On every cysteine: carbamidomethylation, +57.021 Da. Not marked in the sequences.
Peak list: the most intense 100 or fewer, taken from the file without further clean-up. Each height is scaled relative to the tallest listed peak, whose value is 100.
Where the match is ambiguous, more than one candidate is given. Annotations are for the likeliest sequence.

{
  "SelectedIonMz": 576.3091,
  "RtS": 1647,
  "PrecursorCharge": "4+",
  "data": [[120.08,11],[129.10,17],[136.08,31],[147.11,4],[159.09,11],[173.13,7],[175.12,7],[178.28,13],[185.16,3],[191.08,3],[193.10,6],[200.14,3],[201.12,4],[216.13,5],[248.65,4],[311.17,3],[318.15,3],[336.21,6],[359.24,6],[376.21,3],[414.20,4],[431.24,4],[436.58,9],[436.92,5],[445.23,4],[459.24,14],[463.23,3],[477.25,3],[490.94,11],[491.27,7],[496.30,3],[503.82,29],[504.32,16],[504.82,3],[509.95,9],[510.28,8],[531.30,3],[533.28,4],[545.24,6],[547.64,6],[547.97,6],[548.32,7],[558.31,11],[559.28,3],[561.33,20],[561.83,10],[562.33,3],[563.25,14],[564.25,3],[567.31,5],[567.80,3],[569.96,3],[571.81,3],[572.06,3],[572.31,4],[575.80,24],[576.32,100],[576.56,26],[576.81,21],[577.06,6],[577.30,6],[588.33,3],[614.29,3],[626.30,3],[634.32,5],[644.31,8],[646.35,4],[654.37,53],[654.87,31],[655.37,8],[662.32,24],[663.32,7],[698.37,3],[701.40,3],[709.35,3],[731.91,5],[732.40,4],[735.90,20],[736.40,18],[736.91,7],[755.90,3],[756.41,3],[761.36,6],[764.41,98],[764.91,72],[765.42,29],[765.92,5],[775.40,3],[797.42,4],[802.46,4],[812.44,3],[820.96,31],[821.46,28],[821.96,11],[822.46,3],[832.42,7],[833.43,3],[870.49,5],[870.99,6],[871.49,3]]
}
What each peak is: 175.12 is y1 | 359.24 is y3 | 496.30 is y4 | 248.65 is y4^2 | 503.82 is y9^2 | 336.21 is y9^3 | 561.33 is y10^2 | 654.37 is y11^2 | 436.58 is y11^3 | 735.90 is y12^2 | 490.94 is y12^3 | 764.41 is y13^2 | 509.95 is y13^3 | 820.96 is y14^2 | 547.64 is y14^3 | 870.49 is y15^2 | 563.25 is b5 | 662.32 is b6 | 775.40 is b7 | 832.42 is b8 | 755.90 is y13-NH3^2 | 812.44 is y14-NH3^2 | 414.20 is b4-H2O | 545.24 is b5-H2O | 644.31 is b6-H2O | 634.32 is a6 | 571.81 is parent-H2O^4 | 572.06 is parent-NH3^4 | 216.13 is internal SK | 318.15 is internal SMV | 136.08 is Imm-Y | 159.09 is Imm-W | 436.92 is y11^3 13C | 491.27 is y12^3 13C | 504.32 is y9^2 13C | 504.82 is y9^2 13C2 | 510.28 is y13^3 13C | 547.97 is y14^3 13C | 561.83 is y10^2 13C | 562.33 is y10^2 13C2 | 564.25 is b5 13C | 572.31 is parent-NH3^4 13C | 654.87 is y11^2 13C | 655.37 is y11^2 13C2 | 663.32 is b6 13C | 736.40 is y12^2 13C | 736.91 is y12^2 13C2 | 764.91 is y13^2 13C | 765.42 is y13^2 13C2 | 765.92 is y13^2 13C3 | 821.46 is y14^2 13C | 821.96 is y14^2 13C2 | 822.46 is y14^2 13C3 | 833.43 is b8 13C | 870.99 is y15^2 13C | 871.49 is y15^2 13C2
ID: [+42.0106]-SSKSMVLGYWDIRGLAHAIR
Confidence: 99%
Could also be: none in contention
Modified residues: acetylation on the N-terminus | Chemical formula: C103H164N30O28S | Calculated monoisotopic mass: 2301.2052 Da | Precursor mass error: +0.9 ppm | Backbone bonds with an ion: 10 of 19 | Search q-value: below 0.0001 | Stretches of unproven order: S1-M5, I12-A16, A18-I19

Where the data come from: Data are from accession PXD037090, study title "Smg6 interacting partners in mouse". Sample origin: Mus musculus. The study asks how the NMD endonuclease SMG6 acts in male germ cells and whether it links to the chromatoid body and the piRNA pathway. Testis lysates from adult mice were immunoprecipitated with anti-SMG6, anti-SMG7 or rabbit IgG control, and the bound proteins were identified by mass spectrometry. Sample conditions: material: chromatoid body from testis; genotype: control (Smg6 floxed, Ngn3-Cre negative); extract: DDX4 immunoprecipitation (chromatoid body isolation). Digestion: trypsin. Spectra were acquired by HCD fragmentation; the instrument was LTQ Orbitrap Elite.